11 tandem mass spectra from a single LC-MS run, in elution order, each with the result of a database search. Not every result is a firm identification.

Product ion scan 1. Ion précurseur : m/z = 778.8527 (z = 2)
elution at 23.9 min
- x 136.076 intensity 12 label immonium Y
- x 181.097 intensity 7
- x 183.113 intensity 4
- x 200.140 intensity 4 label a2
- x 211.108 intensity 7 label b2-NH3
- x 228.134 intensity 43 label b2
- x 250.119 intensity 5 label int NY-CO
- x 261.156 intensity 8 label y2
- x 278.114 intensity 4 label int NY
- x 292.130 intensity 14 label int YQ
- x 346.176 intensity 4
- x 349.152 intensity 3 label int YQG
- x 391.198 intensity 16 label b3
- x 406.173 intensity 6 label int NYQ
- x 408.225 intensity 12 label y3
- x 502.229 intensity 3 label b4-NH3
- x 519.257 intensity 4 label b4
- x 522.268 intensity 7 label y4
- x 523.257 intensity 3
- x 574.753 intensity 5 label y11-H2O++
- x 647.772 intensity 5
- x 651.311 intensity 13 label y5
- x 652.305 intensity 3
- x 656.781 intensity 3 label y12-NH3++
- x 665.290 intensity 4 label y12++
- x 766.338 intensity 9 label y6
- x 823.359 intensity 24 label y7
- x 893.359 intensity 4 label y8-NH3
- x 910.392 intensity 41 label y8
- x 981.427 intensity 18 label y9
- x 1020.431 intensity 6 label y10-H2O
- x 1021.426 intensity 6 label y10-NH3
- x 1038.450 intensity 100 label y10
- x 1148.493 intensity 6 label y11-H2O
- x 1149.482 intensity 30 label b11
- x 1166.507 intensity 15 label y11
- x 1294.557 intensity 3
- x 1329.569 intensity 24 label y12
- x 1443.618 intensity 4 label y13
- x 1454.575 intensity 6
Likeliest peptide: INYQGASGN[Deamidated]ENFNK
Chance of being right: 90%
Alternatives: INYQGASGNEN[Deamidated]FNK - 5%
Error: +0.4 ppm
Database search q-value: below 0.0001

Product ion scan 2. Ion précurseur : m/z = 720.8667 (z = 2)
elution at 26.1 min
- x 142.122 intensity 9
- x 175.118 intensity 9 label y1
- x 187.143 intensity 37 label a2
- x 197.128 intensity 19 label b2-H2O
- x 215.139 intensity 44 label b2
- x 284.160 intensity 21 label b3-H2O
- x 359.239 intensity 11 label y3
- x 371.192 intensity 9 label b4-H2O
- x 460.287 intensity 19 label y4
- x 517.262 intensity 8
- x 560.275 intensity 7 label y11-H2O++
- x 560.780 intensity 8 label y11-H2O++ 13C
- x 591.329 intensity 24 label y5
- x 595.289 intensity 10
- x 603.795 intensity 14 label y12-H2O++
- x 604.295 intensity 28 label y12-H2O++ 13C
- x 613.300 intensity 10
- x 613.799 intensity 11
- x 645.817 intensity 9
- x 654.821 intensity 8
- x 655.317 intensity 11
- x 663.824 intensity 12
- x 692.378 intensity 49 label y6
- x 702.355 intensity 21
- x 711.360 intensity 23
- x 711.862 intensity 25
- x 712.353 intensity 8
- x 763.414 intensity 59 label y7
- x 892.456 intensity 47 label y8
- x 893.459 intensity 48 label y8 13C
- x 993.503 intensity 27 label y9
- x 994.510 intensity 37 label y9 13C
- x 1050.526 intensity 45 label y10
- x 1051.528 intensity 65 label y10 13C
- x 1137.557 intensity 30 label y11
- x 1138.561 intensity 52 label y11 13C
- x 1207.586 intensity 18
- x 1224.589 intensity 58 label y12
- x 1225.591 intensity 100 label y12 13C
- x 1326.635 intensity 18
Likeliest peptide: LTSSGTEATMTALR at M+2
Chance of being right: 99%
Alternatives: none
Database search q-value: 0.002

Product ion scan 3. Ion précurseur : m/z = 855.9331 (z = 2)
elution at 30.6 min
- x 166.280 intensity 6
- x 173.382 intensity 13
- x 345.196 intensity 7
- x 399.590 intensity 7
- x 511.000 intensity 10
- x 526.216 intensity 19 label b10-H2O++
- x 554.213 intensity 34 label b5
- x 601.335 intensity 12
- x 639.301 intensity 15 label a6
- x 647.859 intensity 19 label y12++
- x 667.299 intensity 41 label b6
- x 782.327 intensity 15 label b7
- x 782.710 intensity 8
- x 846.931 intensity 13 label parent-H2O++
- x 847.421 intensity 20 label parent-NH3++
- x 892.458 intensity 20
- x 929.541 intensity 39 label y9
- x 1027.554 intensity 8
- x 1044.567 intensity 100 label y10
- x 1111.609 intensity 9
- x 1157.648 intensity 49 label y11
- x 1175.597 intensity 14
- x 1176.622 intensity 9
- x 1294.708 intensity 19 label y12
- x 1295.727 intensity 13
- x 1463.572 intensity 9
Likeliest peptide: AGC[Carbamidomethyl]QHLN[Deamidated]GTQ[Deamidated]ALALVR
Chance of being right: 90%
Alternatives: none
Error: -0.2 ppm
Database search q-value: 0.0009

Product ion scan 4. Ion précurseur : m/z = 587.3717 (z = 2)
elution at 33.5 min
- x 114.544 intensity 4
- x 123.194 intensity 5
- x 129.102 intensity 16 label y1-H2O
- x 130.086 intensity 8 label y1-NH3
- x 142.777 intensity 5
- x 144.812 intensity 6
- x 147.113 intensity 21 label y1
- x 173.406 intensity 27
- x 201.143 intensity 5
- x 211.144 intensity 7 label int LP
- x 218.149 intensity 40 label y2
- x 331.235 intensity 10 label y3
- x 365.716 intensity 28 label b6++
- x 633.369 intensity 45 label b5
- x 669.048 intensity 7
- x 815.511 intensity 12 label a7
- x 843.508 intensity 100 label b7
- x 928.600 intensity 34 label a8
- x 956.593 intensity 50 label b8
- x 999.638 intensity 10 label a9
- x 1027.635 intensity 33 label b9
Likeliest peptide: RISYLPLIAK
Chance of being right: 99%
Alternatives: none
Error: +0.6 ppm
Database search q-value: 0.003

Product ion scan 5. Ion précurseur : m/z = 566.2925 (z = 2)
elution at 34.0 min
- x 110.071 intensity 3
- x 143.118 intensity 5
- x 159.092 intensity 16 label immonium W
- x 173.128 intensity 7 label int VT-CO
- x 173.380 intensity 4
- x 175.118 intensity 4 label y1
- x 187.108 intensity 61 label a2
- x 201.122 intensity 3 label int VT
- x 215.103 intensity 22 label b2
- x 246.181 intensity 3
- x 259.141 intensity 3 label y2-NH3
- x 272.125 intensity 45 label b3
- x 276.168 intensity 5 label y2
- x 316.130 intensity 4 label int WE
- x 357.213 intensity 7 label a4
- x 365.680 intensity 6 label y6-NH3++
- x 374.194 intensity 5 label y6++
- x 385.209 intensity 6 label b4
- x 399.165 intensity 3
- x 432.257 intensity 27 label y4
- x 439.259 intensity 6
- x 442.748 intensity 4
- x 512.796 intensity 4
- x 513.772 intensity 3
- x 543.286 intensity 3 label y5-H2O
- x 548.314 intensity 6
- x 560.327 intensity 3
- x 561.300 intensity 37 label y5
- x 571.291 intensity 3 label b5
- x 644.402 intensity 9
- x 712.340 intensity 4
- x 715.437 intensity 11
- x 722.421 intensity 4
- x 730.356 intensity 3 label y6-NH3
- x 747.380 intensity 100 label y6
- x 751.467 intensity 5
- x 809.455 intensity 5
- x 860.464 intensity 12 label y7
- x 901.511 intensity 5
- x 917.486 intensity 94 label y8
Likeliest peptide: DVGLWEGVTR
Chance of being right: 99%
Alternatives: none
Error: -1.4 ppm
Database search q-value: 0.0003

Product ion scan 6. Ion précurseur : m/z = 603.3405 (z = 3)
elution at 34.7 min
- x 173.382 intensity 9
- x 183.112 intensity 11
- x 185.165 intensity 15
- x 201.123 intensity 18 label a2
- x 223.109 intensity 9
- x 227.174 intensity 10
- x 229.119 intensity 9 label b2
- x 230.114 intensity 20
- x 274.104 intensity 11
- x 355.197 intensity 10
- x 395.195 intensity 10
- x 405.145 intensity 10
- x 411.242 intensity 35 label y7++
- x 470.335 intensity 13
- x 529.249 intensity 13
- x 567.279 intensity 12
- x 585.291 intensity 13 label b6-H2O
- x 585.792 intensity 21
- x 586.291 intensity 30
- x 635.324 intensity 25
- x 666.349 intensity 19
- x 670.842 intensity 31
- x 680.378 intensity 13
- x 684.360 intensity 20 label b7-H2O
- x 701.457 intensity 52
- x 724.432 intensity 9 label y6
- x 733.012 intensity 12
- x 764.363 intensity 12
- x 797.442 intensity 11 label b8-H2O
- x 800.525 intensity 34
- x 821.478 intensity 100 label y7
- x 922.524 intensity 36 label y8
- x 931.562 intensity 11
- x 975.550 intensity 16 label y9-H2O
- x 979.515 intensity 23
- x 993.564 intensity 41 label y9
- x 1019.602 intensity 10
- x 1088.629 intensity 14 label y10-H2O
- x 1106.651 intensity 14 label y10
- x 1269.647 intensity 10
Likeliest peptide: Q[Deamidated]VTTATVIATPSTLYIK
Chance of being right: 90%
Alternatives: none
Error: +1.0 ppm

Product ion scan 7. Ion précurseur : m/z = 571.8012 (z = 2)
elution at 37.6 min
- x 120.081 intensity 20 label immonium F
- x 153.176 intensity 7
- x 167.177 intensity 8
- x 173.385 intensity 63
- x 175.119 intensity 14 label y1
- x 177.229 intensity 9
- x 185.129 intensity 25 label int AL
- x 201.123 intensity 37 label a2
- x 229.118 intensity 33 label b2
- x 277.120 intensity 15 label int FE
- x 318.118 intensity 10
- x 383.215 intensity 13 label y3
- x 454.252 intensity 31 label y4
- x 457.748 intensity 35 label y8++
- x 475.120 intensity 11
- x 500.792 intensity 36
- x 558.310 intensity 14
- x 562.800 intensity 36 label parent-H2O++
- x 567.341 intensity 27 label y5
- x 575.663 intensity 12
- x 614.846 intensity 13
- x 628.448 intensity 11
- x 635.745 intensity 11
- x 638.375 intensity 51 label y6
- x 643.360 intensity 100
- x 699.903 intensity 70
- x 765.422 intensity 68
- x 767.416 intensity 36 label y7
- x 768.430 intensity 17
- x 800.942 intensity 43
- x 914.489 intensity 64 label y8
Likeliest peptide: EVFEALAHAR
Chance of being right: 99%
Alternatives: none
Error: -0.1 ppm
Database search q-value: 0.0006

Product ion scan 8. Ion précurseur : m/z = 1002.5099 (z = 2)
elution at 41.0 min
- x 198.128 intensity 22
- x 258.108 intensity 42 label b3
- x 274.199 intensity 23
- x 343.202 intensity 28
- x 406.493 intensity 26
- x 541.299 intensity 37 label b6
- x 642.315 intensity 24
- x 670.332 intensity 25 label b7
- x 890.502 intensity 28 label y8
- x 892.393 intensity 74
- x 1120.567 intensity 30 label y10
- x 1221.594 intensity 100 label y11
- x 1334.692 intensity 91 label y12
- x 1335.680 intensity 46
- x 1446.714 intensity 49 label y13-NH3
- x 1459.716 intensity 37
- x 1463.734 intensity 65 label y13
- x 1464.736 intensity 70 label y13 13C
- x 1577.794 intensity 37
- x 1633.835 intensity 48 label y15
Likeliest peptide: AGELGLELTDDATTSLLQ[Deamidated]R
Chance of being right: 75%
Alternatives: none

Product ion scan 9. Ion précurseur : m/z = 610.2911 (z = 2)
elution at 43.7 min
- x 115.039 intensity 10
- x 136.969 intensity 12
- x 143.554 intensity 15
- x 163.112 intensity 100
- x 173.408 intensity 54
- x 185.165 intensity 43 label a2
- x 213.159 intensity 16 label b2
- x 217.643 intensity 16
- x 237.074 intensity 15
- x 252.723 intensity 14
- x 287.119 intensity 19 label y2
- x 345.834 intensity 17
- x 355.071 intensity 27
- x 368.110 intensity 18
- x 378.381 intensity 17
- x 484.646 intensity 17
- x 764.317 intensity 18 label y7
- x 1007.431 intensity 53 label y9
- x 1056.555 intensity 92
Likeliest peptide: IVGWAAMFGHM
Chance of being right: 80%
Alternatives: none

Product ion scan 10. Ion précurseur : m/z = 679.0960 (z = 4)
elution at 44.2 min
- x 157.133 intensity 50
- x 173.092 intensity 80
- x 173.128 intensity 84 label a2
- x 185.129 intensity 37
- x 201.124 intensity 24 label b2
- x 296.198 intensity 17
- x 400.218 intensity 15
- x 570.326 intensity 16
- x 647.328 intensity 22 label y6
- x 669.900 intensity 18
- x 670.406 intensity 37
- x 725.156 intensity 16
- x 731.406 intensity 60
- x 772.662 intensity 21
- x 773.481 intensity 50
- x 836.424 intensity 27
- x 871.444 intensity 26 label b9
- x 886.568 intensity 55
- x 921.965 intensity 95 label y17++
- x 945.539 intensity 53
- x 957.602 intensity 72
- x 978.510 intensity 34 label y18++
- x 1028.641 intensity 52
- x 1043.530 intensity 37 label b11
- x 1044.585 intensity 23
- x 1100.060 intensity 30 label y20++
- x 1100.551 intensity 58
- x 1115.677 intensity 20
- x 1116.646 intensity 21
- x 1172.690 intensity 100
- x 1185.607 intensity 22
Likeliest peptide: SIGGTVNEITAAVC[Carbamidomethyl]VLTHN[Deamidated]KPGSVC[Carbamidomethyl]K
Chance of being right: 50%
Alternatives: none

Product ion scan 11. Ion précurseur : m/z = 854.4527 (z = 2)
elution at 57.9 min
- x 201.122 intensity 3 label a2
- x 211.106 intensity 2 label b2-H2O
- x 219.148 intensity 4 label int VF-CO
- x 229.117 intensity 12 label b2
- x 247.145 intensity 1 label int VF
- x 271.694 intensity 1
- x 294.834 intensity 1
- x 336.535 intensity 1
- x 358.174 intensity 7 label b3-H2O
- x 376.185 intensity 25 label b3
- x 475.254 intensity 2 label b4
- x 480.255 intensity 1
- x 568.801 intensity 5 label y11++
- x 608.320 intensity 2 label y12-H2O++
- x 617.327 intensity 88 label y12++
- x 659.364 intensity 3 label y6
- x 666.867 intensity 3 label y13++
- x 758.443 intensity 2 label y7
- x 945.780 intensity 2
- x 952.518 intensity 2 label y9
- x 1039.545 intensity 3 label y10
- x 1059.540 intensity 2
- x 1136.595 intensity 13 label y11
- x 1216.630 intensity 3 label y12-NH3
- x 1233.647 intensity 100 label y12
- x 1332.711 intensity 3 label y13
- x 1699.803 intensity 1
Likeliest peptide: EVFVPPSGHVAGVWAR
Chance of being right: 99%
Alternatives: none
Error: +0.9 ppm
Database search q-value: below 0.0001

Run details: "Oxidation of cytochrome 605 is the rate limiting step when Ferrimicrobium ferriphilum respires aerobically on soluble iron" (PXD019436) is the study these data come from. The sample was obtained from Ferrimicrobium acidiphilum DSM 19497. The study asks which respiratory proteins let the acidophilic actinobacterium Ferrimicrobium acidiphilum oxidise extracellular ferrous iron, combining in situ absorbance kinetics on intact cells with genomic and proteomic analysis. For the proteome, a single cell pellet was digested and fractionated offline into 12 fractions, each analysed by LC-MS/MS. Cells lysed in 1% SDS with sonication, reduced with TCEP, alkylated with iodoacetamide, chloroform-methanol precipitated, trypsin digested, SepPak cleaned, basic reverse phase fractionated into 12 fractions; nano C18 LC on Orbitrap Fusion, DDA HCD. Recorded for this sample: strain: DSM 19497; material: cells. Digestion enzyme: trypsin. Run on Orbitrap Fusion, fragmented with HCD.